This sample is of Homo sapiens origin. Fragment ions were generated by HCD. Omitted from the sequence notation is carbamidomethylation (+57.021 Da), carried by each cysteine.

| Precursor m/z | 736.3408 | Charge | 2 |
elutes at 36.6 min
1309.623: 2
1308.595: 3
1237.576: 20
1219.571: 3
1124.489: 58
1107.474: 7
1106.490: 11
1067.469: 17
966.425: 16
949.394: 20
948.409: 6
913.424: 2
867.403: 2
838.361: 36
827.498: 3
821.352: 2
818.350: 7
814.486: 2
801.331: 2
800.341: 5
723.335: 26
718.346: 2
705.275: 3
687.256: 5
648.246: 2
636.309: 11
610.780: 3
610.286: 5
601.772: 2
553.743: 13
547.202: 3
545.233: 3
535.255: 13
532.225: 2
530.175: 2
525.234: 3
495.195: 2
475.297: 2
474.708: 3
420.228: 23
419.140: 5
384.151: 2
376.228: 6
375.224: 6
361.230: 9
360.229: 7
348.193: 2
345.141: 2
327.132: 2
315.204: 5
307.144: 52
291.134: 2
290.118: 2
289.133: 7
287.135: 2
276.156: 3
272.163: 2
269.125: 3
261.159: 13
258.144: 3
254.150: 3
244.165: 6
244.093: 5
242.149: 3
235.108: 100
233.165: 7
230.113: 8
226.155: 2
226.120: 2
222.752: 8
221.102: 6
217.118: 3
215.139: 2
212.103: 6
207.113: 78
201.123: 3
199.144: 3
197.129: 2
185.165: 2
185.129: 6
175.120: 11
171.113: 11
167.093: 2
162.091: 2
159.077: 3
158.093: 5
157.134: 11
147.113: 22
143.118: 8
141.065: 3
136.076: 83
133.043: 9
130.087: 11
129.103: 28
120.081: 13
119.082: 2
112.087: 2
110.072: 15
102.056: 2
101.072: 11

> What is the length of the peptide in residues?
Length: 13 residues.

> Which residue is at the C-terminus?
K = lysine.

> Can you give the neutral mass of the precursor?
1470.667 Da, calculated as (m/z − 1.00728) × 2.

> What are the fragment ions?
147.11: y1; 307.14: y2; 420.23: y3; 535.26: y4; 636.31: y5; 723.34: y6; 838.36: y7; 966.43: y8; 1067.47: y9; 1124.49: y10; 1237.58: y11; 235.11: b2; 348.19: b3; 129.10: y1-H2O; 130.09: y1-NH3; 289.13: y2-H2O; 290.12: y2-NH3; 948.41: y8-H2O; 949.39: y8-NH3; 474.71: y8-H2O++; 525.23: y9-H2O++; 1107.47: y10-NH3; 553.74: y10-H2O++; 1219.57: y11-H2O; 610.29: y11-H2O++; 610.78: y11-NH3++; 207.11: a2; 141.07: internal GT-H2O; 143.12: internal LG-CO; 157.13: internal AL-CO; 159.08: internal GT; 171.11: internal LG; 185.13: internal AL; 212.10: internal TQ-H2O; 230.11: internal TQ; 242.15: internal ALG; 244.09: internal QD; 254.15: internal LGT-H2O; 269.13: internal GTQ-H2O; 272.16: internal LGT; 287.14: internal GTQ; 327.13: internal TQD-H2O; 345.14: internal TQD; 419.14: internal DSTD; 101.07: immonium Q; 133.04: immonium C(cam); 136.08: immonium Y

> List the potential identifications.
1) YALGTQDSTDICK	firm, 99%

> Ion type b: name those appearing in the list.
b2 and b3.

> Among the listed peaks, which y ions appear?
y1, y2, y3, y4, y5, y6, y7, y8, y9, y10 and y11.

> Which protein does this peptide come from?
Sorting nexin-6 (SNX6, Q9UNH7), residues 253 to 265.